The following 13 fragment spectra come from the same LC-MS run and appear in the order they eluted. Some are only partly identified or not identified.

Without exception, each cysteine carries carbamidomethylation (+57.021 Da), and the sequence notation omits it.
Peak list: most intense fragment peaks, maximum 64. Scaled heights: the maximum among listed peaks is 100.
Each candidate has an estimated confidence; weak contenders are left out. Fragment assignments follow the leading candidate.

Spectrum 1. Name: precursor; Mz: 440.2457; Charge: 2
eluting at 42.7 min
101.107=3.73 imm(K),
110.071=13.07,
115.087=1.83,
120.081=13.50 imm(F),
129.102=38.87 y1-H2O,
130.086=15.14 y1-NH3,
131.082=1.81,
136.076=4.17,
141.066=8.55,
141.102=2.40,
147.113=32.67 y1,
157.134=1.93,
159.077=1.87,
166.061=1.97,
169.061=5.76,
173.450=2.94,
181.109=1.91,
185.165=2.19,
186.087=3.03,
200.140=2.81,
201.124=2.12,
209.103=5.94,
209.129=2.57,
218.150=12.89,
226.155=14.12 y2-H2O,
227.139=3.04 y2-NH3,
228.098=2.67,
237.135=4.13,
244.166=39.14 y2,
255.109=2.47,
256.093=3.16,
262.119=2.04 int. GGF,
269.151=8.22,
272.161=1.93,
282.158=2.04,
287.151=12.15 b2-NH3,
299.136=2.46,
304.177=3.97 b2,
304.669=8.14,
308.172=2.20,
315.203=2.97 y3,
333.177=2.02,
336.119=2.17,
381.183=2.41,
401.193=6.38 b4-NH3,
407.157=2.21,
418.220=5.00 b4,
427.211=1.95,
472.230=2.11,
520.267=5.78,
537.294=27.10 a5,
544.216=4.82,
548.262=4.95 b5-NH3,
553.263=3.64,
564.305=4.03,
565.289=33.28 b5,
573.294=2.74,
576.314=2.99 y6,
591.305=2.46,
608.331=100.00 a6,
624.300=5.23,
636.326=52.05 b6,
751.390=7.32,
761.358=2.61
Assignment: FRGGFAPK (99%)
Calculated mass: 878.4763 Da | Cleavages seen: 5 of 7 | From protein: Organic solvent tolerance protein OstA (HMPREF0397_0253, D5RAL8) | Protein's organism: Fusobacterium nucleatum | Residues the ladder does not order: F1-R2
Probable second peptide in the scan: ANSAIVHAGYDAK, charge 3, m/z 439.56; its peaks: b2 at 186.087, y2 at 218.150, y3 at 333.177, y5 at 553.263, y6 at 624.300, y7 at 761.358

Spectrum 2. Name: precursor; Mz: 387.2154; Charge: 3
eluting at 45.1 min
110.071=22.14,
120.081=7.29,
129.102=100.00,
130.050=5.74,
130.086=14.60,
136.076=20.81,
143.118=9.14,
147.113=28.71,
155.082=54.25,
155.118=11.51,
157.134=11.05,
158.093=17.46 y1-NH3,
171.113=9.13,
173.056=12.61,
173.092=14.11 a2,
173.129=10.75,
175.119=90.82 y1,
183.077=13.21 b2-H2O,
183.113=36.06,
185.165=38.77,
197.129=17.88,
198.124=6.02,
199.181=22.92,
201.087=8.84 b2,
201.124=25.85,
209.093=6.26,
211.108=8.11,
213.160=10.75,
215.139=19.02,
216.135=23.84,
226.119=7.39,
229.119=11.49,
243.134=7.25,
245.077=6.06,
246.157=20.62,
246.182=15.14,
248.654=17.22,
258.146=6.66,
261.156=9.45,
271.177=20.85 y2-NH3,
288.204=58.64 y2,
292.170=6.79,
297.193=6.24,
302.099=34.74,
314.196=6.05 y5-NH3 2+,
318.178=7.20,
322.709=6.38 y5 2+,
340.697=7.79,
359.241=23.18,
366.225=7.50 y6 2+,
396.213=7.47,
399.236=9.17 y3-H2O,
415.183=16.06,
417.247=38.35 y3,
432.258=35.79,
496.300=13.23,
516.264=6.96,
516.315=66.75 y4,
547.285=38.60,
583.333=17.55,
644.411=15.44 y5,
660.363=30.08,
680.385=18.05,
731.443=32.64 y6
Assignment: EAEVSKVEIR (99%)
Calculated mass: 1158.6245 Da | Cleavages seen: 7 of 9 | From protein: Translation initiation factor IF-2 (infB, Q8R5Z1) | Protein's organism: Fusobacterium nucleatum | Residues the ladder does not order: E1-A2, E3-V4

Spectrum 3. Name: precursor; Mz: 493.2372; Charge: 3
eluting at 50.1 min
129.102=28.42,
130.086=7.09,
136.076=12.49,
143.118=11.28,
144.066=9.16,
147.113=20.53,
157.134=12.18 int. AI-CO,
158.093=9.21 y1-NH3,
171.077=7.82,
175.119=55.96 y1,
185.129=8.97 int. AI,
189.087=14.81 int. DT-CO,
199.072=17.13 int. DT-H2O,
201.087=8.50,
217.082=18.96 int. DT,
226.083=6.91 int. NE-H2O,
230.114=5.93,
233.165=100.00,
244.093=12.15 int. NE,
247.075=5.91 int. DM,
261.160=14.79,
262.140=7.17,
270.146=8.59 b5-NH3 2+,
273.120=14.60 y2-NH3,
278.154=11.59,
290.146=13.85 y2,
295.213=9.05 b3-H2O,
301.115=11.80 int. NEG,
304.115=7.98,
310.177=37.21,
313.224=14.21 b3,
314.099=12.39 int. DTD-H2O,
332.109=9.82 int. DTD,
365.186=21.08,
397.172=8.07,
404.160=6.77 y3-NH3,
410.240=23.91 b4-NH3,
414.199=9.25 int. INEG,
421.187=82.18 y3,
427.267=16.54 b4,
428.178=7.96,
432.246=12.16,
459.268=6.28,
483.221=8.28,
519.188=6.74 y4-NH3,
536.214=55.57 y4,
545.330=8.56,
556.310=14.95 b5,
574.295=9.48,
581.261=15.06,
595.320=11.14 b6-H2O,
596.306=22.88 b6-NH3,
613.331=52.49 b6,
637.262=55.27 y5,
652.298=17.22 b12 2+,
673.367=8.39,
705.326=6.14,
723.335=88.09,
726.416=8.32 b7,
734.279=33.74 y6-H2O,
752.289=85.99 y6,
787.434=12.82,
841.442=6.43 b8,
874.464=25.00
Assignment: KAINEGIDTDMDR (99%)
Calculated mass: 1476.6879 Da | Cleavages seen: 10 of 12 | From protein: Enoyl-CoA hydratase/isomerase family protein (crt, D5RAC1) | Protein's organism: Fusobacterium nucleatum | Residues the ladder does not order: K1-I3

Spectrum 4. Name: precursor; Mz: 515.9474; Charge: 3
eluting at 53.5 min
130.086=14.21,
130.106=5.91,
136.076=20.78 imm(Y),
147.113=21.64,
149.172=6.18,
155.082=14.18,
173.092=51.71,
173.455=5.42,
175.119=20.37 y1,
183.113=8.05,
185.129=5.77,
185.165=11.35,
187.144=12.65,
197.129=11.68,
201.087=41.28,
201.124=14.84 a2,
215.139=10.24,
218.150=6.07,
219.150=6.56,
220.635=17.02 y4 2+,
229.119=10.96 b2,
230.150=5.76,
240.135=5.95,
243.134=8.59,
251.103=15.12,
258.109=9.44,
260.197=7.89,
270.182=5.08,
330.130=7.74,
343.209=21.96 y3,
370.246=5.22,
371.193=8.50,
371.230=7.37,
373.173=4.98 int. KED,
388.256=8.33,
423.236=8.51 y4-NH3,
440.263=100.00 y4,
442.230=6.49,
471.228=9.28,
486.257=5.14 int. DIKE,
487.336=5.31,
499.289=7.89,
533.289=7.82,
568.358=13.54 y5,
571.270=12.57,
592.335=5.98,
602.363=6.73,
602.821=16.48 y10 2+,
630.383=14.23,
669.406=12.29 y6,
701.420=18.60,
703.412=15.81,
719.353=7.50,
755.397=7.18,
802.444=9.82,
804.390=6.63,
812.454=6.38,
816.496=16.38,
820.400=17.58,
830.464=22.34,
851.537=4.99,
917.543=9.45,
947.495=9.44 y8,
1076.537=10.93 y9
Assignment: LDIKEDYTKPPAR (99%)
Calculated mass: 1544.8199 Da | Cleavages seen: 9 of 12 | From protein: DNA topoisomerase 1 (topA, D5RCN1) | Protein's organism: Fusobacterium nucleatum | Residues the ladder does not order: L1-D2, D6-Y7, P11-A12
Probable second peptide in the scan: VLTGEAGMVR, charge 2, m/z 516.78; its peaks: b4 at 371.230, y5 at 533.289, y7 at 719.353, y8 at 820.400

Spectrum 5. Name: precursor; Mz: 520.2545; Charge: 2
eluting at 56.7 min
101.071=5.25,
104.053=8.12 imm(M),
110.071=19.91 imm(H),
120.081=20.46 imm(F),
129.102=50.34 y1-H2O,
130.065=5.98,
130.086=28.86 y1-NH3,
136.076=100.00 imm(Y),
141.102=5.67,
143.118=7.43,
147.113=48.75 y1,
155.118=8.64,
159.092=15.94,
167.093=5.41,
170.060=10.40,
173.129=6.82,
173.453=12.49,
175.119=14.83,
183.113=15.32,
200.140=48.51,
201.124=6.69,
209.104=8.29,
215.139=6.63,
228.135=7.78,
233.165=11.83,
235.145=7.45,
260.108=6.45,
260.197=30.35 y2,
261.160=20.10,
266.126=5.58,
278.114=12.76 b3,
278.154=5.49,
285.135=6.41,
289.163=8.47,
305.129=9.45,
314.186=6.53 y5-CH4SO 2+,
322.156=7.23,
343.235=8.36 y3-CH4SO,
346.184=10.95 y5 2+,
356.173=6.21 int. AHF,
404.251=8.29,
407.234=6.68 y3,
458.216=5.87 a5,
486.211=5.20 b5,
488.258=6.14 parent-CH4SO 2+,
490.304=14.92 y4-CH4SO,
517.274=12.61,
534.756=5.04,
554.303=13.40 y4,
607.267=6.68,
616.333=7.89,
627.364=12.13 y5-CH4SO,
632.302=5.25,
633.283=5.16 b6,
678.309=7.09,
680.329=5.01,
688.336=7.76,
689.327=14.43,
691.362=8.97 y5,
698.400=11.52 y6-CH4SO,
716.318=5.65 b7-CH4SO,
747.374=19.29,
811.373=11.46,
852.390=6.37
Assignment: GGYAHFM[Oxidation]IK (99%)
Calculated mass: 1038.4957 Da | Cleavages seen: 6 of 8 | From protein: Glutamine--fructose-6-phosphate aminotransferase [isomerizing] (glmS, Q8RG65) | Protein's organism: Fusobacterium nucleatum | Residues the ladder does not order: G1-Y3

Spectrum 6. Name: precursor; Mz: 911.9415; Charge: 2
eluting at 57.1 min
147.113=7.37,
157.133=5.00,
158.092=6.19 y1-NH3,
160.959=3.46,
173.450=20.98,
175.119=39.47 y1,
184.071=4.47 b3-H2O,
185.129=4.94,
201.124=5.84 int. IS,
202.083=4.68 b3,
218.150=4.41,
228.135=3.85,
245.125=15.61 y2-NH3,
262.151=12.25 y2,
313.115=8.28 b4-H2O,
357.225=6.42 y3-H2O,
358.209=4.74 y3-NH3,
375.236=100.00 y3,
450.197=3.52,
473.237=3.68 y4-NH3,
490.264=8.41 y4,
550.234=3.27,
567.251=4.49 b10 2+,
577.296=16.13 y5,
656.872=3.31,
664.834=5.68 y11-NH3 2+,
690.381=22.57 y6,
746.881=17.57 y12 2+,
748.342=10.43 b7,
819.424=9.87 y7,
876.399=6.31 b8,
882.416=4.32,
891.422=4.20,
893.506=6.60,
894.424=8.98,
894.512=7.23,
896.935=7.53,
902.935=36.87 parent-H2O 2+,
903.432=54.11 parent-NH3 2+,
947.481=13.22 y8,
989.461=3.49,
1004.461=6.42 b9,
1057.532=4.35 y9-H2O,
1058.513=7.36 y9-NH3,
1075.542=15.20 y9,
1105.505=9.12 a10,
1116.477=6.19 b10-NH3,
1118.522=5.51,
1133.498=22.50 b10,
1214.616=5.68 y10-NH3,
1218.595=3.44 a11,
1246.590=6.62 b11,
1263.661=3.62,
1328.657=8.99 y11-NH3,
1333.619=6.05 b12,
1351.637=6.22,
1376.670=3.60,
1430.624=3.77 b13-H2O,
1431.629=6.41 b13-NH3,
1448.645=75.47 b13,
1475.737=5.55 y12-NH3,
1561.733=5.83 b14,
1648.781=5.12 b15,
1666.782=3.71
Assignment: GGSEFNRQQEISDISR (99%)
Calculated mass: 1821.8606 Da | Cleavages seen: 11 of 15 | From protein: Replicative DNA helicase (dnaB, D5RCV0) | Protein's organism: Fusobacterium nucleatum | Residues the ladder does not order: G1-S3, F5-R7

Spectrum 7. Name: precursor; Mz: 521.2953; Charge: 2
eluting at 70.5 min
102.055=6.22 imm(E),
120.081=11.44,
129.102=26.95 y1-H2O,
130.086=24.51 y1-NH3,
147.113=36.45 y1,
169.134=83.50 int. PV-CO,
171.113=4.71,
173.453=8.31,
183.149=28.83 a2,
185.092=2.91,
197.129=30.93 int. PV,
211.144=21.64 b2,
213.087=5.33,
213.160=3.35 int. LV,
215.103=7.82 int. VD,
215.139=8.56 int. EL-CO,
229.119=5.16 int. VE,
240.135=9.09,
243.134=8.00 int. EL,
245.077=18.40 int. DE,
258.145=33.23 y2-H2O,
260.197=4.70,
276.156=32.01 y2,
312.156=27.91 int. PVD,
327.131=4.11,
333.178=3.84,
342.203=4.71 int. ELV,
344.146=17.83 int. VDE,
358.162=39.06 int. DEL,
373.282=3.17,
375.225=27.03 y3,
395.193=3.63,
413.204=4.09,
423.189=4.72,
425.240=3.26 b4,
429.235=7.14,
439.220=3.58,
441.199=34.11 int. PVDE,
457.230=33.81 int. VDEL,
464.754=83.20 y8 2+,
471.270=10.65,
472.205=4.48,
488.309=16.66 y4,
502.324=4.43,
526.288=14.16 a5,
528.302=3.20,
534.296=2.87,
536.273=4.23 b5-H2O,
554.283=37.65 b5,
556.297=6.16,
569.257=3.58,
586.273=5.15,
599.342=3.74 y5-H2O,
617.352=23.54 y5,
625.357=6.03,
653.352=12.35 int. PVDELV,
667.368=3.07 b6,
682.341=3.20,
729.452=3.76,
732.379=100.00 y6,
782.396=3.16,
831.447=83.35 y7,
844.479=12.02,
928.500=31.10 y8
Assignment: LPVDELVEK (50%) or IPVDELVEK (50%)
Probable second peptide in the scan: TPDNIELLK, charge 2, m/z 521.79; its peaks: y2 at 260.197, y3 at 373.282, y4 at 502.324, y6 at 729.452, y7 at 844.479

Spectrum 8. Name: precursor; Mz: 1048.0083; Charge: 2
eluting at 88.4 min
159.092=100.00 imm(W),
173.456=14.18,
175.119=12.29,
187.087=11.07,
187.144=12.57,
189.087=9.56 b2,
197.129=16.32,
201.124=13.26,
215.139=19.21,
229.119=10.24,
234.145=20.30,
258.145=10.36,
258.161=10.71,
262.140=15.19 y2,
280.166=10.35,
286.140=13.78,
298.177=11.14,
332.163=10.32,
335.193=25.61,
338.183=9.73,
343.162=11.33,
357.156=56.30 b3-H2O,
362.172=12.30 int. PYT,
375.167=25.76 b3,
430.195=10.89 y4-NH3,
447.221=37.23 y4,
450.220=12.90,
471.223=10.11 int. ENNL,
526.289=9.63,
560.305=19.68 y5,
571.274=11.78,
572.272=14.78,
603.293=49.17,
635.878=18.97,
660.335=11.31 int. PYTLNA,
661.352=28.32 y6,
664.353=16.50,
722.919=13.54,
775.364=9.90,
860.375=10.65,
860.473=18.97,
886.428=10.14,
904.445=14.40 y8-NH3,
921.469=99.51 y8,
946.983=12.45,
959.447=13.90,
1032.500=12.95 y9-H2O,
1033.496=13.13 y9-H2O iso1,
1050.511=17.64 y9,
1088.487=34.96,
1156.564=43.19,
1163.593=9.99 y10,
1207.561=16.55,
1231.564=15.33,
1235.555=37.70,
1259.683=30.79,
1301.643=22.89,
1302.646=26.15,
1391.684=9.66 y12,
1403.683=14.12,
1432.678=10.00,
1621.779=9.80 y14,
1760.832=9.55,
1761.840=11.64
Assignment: STWVTENNLEPYTLNADK (99%)
Calculated mass: 2093.9906 Da | Cleavages seen: 11 of 17 | From protein: Ser/Thr phosphatase family protein (HMPREF0397_1872, D5RF87) | Protein's organism: Fusobacterium nucleatum | Residues the ladder does not order: S1-T2, T5-E6, P11-Y12, N15-A16, D17-K18

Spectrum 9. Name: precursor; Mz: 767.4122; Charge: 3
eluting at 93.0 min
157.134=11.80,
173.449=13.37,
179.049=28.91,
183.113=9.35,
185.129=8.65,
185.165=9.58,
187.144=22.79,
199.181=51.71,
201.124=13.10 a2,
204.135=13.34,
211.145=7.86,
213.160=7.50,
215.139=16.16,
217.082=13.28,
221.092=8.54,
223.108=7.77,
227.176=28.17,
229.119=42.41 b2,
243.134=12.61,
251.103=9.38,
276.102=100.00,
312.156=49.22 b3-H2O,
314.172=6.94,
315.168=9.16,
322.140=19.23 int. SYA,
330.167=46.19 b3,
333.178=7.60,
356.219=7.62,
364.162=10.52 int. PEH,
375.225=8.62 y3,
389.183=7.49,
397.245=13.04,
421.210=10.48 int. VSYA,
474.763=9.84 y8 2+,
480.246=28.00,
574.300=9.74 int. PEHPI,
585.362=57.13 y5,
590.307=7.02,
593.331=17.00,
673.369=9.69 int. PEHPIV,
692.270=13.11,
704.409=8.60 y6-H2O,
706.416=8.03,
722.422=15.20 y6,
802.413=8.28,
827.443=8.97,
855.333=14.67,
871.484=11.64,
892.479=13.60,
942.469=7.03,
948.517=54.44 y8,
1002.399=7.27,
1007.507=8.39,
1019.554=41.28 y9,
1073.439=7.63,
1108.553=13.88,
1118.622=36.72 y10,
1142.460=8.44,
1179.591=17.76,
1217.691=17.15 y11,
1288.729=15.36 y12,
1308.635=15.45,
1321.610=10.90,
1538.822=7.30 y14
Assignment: IDTIYGVSYAVVAPEHPIVEK (99%)
Calculated mass: 2299.2100 Da | Cleavages seen: 11 of 20 | From protein: Leucine--tRNA ligase (leuS, Q8RIQ3) | Protein's organism: Fusobacterium nucleatum | Residues the ladder does not order: I1-D2, I4-V7, S8-Y9, P14-E15, P17-I18, V19-K21
Probable second peptide in the scan: LLEATDGEIIFEGK, charge 2, m/z 767.90; its peaks: y2 at 204.135, b2 at 227.176, y3 at 333.178, b3 at 356.219, y4 at 480.246, y5 at 593.331, y6 at 706.416, y8 at 892.479, y9 at 1007.507, y10 at 1108.553, y11 at 1179.591, y12 at 1308.635

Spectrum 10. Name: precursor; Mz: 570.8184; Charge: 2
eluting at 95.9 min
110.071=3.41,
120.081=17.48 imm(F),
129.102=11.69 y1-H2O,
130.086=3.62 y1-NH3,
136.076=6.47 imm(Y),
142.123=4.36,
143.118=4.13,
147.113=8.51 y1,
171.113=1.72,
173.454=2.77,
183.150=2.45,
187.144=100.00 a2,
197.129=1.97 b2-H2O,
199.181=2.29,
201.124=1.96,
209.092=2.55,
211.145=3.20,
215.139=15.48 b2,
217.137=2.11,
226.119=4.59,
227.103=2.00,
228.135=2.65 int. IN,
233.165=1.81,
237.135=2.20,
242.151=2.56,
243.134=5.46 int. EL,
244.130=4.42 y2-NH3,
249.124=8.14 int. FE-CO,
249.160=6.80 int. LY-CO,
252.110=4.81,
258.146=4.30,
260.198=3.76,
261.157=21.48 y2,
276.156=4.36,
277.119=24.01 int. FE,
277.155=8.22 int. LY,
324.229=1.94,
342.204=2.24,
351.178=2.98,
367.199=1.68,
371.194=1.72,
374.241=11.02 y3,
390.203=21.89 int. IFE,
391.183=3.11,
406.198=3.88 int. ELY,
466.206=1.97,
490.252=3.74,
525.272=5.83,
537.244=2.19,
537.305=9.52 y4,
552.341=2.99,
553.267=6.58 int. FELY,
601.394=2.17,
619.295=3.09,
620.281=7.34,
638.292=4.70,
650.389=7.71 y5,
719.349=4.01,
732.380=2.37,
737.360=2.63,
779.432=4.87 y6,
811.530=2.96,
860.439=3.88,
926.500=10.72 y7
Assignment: TIFELYINK (99%)
Calculated mass: 1139.6227 Da | Cleavages seen: 7 of 8 | From protein: UDP-N-acetylmuramate--L-alanine ligase (murC, Q8RDQ2) | Protein's organism: Fusobacterium nucleatum | Residues the ladder does not order: T1-I2
Probable second peptide in the scan: GGHVDATVLGALEVDEK, charge 3, m/z 570.63; its peaks: b3 at 252.110, y2 at 276.156, b4 at 351.178, y3 at 391.183, b5 at 466.206, y4 at 490.252, b6 at 537.244, y5 at 619.295, b7 at 638.292, y6 at 732.380, b8 at 737.360, y8 at 860.439

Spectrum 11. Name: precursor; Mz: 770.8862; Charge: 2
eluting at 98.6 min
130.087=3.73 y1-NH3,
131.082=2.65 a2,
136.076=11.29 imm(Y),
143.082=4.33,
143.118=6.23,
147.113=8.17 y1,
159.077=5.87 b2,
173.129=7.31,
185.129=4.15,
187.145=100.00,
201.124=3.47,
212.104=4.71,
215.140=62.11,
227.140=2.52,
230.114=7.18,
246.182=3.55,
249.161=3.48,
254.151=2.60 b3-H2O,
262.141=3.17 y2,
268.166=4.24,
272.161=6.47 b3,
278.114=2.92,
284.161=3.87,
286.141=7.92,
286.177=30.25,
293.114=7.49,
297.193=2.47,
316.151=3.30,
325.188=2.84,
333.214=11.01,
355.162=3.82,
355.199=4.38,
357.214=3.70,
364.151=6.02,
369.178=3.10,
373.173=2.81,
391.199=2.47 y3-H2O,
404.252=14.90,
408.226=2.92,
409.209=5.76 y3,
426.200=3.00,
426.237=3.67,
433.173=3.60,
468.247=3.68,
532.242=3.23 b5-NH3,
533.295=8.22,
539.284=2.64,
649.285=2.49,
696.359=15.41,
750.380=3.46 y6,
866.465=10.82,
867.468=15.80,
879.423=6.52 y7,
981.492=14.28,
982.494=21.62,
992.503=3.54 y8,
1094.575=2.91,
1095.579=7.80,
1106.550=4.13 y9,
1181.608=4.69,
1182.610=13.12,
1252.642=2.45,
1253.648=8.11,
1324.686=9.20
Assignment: SALYNIENNIFDK (90%)
Calculated mass: 1539.7569 Da | Cleavages seen: 9 of 12 | From protein: ATPase (HMPREF0397_1698, D5RER3) | Protein's organism: Fusobacterium nucleatum | Residues the ladder does not order: S1-A2, N8-I10
Probable second peptide in the scan: TLAASIDGIYEASVK, charge 2, m/z 769.41; its peaks: b2 at 215.140, y2 at 246.182, b3 at 286.177, y3 at 333.214, b4 at 357.214, y4 at 404.252, y5 at 533.295, y6 at 696.359, y8 at 866.465, y9 at 981.492, y10 at 1094.575, y11 at 1181.608, y12 at 1252.642

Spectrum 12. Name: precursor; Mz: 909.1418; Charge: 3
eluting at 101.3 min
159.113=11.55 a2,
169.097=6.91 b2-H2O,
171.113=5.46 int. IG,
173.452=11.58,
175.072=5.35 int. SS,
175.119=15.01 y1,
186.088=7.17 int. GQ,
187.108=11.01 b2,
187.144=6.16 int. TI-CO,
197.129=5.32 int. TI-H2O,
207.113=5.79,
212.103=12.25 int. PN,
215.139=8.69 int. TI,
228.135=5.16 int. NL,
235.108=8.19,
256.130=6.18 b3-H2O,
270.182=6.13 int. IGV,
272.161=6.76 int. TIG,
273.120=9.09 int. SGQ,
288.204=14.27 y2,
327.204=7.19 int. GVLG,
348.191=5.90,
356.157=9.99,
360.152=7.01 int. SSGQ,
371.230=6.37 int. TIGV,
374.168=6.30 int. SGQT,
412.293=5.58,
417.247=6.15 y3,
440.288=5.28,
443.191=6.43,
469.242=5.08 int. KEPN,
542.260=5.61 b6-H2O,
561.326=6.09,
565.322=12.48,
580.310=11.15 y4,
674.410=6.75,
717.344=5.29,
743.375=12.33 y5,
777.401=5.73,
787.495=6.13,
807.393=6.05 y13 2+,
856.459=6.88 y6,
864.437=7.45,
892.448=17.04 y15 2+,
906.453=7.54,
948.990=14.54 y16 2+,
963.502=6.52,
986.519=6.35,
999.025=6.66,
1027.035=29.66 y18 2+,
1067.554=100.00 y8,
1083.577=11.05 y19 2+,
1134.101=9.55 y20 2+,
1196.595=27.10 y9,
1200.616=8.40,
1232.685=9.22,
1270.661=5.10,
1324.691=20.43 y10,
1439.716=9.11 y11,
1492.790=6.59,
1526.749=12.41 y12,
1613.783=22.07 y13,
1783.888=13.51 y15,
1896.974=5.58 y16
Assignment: VSSGQTIGVLGLSSDKEPNLYYELR (99%)
Calculated mass: 2724.3970 Da | Cleavages seen: 18 of 24 | From protein: Peptidase, M23 family (HMPREF0397_1428, D5RDZ3) | Protein's organism: Fusobacterium nucleatum | Residues the ladder does not order: V1-S2, S3-Q5, G8-V9, G11-L12, P18-N19

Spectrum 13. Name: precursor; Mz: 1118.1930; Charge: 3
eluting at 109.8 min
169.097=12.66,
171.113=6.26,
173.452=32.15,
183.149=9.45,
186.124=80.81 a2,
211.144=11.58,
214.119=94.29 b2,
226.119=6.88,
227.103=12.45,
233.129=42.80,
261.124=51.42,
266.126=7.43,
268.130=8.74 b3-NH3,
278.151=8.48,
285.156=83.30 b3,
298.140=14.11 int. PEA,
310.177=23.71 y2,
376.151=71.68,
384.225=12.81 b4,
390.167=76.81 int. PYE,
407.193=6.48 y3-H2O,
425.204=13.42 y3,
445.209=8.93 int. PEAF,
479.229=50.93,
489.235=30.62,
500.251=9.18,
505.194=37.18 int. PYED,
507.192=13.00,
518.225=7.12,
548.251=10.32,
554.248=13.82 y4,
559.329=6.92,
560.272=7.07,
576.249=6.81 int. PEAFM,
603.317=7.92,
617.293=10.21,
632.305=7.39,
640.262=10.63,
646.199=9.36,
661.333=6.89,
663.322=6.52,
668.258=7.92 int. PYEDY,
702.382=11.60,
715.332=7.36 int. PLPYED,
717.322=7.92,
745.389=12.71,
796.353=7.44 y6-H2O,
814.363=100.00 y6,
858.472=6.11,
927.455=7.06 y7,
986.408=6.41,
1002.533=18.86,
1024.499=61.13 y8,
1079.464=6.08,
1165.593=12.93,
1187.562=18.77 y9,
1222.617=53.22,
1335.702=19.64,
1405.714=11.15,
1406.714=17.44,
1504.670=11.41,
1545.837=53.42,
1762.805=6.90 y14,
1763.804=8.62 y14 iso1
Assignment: NVAVFDTAFHQTMKPEAFMYPLPYEDYK (90%)
Calculated mass: 3351.5621 Da | Cleavages seen: 11 of 27 | From protein: Acetate kinase (ackA, Q8RED7) | Protein's organism: Fusobacterium nucleatum | Residues the ladder does not order: N1-V2, F5-K14, P15-M19, P23-Y24, Y27-K28

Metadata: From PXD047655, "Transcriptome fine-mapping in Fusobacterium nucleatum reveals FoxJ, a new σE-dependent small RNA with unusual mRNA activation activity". The sample comes from Fusobacterium nucleatum subsp. nucleatum ATCC 23726. The enzyme used for digestion was trypsin. Fragmentation was carried out by HCD, with Orbitrap Fusion as the instrument.